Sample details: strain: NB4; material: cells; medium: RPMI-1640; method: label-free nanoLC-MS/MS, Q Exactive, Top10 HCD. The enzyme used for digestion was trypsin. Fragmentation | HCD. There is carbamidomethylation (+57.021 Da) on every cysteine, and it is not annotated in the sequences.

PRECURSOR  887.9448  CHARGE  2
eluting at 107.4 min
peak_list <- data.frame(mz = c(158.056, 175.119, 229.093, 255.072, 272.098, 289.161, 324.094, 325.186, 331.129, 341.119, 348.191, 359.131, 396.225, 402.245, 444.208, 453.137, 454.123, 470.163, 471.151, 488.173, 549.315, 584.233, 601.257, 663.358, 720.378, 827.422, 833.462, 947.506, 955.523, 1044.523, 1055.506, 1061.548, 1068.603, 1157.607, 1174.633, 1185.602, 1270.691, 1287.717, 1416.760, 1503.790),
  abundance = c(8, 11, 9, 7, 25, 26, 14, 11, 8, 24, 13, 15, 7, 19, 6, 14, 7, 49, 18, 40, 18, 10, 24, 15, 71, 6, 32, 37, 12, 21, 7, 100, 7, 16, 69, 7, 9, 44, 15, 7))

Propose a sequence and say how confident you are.
(carb)-NNSELLNNLGNFINR, probability 99%

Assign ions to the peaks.
y9 1061.548
y6 720.378
y10 1174.633
b4-H2O 470.163
y11 1287.717
b4 488.173
y8 947.506
y7 833.462
y2 289.161
b2 272.098
b3-H2O 341.119
b5 601.257
y9-NH3 1044.523
y3 402.245
b4-NH3 471.151
y4 549.315
y10-NH3 1157.607
b3 359.131
y5 663.358
y12 1416.760
y1 175.119
b5-NH3 584.233
y11-NH3 1270.691
internal-NN 229.093
b1 158.056
b2-NH3 255.072
y13 1503.790
b9 1055.506
internal-NSEL 444.208

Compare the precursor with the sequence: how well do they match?
m/z calculated: 887.9452. Resulting error: -0.4 ppm.

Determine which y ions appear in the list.
y1, y2, y3, y4, y5, y6, y7, y8, y9, y10, y11, y12 and y13.